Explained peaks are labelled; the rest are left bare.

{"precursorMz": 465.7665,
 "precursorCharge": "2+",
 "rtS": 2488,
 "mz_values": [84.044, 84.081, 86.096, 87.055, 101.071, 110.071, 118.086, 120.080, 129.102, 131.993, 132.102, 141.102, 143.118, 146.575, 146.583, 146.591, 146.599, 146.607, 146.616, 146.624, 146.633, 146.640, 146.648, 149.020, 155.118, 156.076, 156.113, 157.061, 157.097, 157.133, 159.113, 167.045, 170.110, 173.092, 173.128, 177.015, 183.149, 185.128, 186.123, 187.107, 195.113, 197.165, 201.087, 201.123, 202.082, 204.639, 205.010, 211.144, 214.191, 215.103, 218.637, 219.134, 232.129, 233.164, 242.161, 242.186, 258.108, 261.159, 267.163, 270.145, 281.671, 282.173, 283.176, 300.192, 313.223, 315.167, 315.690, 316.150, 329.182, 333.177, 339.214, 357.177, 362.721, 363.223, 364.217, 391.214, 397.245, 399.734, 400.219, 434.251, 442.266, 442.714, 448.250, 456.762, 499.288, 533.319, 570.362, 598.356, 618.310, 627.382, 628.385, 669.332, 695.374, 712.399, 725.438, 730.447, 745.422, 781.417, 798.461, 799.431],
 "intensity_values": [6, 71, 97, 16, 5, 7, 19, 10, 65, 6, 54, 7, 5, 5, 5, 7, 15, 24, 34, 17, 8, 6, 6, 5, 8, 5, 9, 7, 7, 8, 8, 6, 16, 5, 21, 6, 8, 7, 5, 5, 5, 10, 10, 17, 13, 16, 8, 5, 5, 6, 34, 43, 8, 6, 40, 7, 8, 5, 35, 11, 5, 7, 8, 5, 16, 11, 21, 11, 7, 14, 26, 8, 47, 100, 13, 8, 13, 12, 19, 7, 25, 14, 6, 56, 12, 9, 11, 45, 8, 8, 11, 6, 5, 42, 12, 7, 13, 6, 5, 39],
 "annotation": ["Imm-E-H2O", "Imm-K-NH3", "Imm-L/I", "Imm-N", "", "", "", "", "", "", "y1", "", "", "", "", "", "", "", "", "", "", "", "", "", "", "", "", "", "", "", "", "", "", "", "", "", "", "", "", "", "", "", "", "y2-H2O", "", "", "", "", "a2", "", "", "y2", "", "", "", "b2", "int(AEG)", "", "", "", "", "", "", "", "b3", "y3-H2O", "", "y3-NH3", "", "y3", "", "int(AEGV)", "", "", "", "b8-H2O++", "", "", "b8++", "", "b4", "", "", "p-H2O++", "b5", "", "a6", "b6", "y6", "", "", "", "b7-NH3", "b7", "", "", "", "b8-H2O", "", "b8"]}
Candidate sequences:
* KIAEGVNSL	0.99
Theoretical neutral mass: 929.5182 Da
Precursor error: +0.3 ppm
Intensity explained: 41%
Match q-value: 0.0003
From protein: Replication factor C subunit 2 (RFC2, P35250)
Position in protein: 326-334
Neutral mass: 929.518 Da
Residues whose order the peaks leave open: K1-I2

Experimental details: The analysed material came from Homo sapiens. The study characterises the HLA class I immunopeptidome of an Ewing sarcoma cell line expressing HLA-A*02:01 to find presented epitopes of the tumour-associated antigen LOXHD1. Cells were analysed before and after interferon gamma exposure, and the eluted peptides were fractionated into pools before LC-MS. Sample details: run type: fraction series; strain: SK-N-MC expressing HLA-A*02:01; material: cells; health: Ewing sarcoma; treatment: interferon gamma; dose: 100 IU/mL; time: 24 h; extract: HLA class I peptides (bb7.2 immunoprecipitation); fraction: 4. Note that the peptides were measured with no protease digestion. Instrument: Orbitrap Fusion (fragmentation by HCD).